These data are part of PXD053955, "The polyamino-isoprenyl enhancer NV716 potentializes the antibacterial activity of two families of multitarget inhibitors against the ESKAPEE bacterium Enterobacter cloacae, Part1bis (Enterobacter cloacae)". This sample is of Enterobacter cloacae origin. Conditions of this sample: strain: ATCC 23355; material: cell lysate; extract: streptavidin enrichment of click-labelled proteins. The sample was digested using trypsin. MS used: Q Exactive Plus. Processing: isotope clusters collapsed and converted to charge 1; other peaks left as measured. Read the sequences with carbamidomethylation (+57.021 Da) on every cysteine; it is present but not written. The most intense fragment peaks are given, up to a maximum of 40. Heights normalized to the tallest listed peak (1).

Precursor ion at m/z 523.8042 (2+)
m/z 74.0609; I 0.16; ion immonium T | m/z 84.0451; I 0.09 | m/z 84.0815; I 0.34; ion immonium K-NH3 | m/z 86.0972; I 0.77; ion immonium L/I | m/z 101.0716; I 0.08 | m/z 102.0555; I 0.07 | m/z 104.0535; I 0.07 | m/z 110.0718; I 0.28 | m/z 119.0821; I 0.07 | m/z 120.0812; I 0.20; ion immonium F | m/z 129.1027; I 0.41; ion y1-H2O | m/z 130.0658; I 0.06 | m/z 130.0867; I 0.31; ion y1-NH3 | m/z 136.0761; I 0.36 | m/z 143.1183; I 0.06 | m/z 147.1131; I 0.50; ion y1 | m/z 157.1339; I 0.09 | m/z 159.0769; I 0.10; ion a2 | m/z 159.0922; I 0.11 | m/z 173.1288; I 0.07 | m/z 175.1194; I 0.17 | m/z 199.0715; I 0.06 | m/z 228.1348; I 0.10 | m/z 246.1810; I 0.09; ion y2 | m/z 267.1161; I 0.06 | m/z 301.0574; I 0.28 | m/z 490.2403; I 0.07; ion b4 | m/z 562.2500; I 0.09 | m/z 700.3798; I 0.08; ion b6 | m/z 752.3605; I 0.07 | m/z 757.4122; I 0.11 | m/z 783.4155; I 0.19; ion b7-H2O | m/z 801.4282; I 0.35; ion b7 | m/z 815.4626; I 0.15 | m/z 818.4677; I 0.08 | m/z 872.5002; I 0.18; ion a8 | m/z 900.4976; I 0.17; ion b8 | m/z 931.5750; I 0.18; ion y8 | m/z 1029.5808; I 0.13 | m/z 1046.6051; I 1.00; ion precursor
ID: N[Deamidated]AFRPLTVK
Estimated confidence: 0.99
Close rivals: none found
Modifications: deamidation on N1; Chemical formula: C48H79N13O13; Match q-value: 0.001; Protein's organism: Enterobacter cloacae; Order not fixed by the main ion series: A2-R4, P5-L6